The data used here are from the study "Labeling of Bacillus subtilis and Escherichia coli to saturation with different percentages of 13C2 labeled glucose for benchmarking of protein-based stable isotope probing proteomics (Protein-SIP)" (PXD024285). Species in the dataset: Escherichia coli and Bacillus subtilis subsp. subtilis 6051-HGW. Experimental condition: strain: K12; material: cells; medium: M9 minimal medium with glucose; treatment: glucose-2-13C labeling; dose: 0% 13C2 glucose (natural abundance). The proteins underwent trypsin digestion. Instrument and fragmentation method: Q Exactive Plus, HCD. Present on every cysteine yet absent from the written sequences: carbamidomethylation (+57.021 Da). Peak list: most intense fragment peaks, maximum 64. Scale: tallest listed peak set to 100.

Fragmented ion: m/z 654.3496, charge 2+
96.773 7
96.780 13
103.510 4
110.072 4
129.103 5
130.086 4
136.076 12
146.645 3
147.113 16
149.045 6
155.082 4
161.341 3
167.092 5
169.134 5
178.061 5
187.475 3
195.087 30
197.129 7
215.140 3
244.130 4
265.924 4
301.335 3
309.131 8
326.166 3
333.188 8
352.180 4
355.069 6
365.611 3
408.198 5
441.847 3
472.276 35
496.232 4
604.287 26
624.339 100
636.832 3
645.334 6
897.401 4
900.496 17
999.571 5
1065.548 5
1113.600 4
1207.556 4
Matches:
* GHNVTVIDPVEK - probable, 90%
Modifications: none | Chemical formula: C57H94N16O19 | Calculated monoisotopic mass: 1306.6881 Da | Precursor mass error: -2.6 ppm | Intensity explained: 36% | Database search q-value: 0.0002 | Protein: Bifunctional aspartokinase/homoserine dehydrogenase 1 (thrA, P00561) | Measured neutral mass: 1306.685 Da | Stretches of unproven order: G1-H2, T5-D8, P9-E11
Peaks accounted for:
- 147.113: y1
- 472.276: y4
- 900.496: y8
- 999.571: y9
- 1113.600: y10
- 195.087: b2
- 309.131: b3
- 408.198: b4
- 129.103: y1-H2O
- 130.086: y1-NH3
- 167.092: a2
- 645.334: prec-H2O++
- 110.072: H immonium